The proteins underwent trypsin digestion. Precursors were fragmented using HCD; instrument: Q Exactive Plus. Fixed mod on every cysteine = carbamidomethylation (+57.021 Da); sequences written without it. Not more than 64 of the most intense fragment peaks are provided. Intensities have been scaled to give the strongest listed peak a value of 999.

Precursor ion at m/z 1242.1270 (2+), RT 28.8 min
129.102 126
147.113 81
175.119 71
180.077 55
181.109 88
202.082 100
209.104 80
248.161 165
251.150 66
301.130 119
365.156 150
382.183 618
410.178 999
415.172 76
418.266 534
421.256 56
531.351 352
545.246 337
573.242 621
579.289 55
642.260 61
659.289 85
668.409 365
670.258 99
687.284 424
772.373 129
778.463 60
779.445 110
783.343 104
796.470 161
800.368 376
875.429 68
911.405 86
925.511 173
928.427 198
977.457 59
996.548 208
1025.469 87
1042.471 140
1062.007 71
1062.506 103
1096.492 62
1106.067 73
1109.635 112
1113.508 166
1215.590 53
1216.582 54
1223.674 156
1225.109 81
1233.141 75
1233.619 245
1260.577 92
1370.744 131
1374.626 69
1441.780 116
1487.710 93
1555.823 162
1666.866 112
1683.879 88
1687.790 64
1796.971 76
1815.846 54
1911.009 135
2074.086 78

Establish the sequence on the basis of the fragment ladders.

A neutral mass of 2482.239 Da follows from the precursor at m/z 1242.1270 with charge 2+.

y series, reading in from the C-terminus, initial value water plus a proton (19.018):
y1 147.113: +128.095 = K
y2 248.161: +101.048 = T
y4 418.266: +170.105 = perhaps A + V, or G + L/I (order unknown)
y5 531.351: +113.085 = L/I
y6 668.409: +137.058 = H
y7 796.470: +128.061 = Q
y8 925.511: +129.041 = E
y9 996.548: +71.037 = A
y10 1109.635: +113.087 = L/I
y11 1223.674: +114.039 = N
y12 1370.744: +147.070 = F
y13 1441.780: +71.036 = A
y14 1555.823: +114.043 = N
y15 1683.879: +128.056 = Q
y16 1796.971: +113.092 = L/I
y17 1911.009: +114.038 = N
y18 2074.086: +163.077 = Y
Step from the final y ion to the whole peptide (MH+): 409.16 = an unassigned stretch

b ions: N-terminus first, starting mass one proton (1.007):
b2 202.082: +201.075 = perhaps N + S (order unknown)
b4 410.178: +208.096 = perhaps A + H (order unknown)
b5 573.242: +163.064 = Y
b6 687.284: +114.042 = N
b7 800.368: +113.084 = L/I
b8 928.427: +128.059 = Q
b9 1042.471: +114.044 = N
b10 1113.508: +71.037 = A
b11 1260.577: +147.069 = F
b12 1374.626: +114.049 = N
b13 1487.710: +113.084 = L/I
b15 1687.790: +200.080 = perhaps A + E (order unknown)
b16 1815.846: +128.056 = Q

The steps fix [gap 201.075][gap 208.096]YNLQNAFNLAEQHL[gap 170.105]TK, where a mass stands for residues that they leave open. Leu and Ile weigh the same, so both are written L.

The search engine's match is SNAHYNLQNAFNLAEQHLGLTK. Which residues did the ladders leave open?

201.075: SN, 201.075 by calculation
208.096: AH, 208.096 by calculation
170.105: GL, 170.106 by calculation
Peptide mass: 2482.235 Da (calculated).

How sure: 99%
Fragment matches:
m/z 410.178: b4
m/z 573.242: b5
m/z 382.183: a4
m/z 418.266: y4
m/z 687.284: b6
m/z 800.368: b7
m/z 668.409: y6
m/z 531.351: y5
m/z 545.246: a5
m/z 1233.619: precursor-NH3²⁺
m/z 996.548: y9
m/z 928.427: b8
m/z 925.511: y8
m/z 1113.508: b10
m/z 248.161: y2
m/z 1555.823: y14
m/z 796.470: y7
m/z 1223.674: y11
m/z 1042.471: b9
m/z 1911.009: y17
m/z 1370.744: y12
m/z 772.373: a7
m/z 129.102: y1-H2O
m/z 301.130: internal HY
m/z 1441.780: y13
m/z 1666.866: y15-NH3
m/z 1109.635: y10
m/z 779.445: y7-NH3
m/z 783.343: b7-NH3
m/z 1062.506: b19²⁺+i
m/z 202.082: b2
m/z 670.258: b6-NH3
m/z 1487.710: b13
m/z 1260.577: b11
m/z 1683.879: y15
m/z 181.109: internal AH-CO
m/z 911.405: b8-NH3
m/z 659.289: a6
m/z 147.113: y1
m/z 209.104: internal AH
m/z 2074.086: y18
m/z 1796.971: y16
m/z 415.172: internal HYN
m/z 1106.067: y19²⁺
m/z 1062.007: b19²⁺
m/z 1374.626: b12
m/z 251.150: internal HL
m/z 1687.790: b15
m/z 778.463: y7-H2O
m/z 421.256: internal HLGL
m/z 1815.846: b16